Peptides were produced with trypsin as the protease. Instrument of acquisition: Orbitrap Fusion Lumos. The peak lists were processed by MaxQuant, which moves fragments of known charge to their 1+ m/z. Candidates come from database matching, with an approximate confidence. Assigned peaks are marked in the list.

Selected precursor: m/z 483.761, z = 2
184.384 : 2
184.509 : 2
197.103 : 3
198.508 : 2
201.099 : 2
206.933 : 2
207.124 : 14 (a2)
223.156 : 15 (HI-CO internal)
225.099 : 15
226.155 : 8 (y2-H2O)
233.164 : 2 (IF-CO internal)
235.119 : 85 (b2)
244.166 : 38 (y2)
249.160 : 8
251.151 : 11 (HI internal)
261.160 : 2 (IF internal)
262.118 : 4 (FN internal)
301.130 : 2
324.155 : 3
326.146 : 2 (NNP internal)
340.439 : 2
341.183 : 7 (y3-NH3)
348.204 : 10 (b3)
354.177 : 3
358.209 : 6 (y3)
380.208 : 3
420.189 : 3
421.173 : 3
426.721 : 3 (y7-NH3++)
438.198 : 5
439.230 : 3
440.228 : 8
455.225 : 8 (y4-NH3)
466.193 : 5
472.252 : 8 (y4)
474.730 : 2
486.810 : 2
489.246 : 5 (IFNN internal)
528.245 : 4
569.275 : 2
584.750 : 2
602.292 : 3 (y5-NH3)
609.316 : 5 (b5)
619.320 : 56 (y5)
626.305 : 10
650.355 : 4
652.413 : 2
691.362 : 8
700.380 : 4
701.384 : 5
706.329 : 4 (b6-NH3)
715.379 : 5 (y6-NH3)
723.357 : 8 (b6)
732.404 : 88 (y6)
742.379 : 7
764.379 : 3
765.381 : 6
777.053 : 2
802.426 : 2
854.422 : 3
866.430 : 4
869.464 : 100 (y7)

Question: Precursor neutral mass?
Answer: It is 965.507 Da, since (m/z − 1.00728) × 2 gives that value.

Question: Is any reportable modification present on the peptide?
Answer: No reportable modification.

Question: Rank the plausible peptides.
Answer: PHIFNNPK
P(correct): 0.99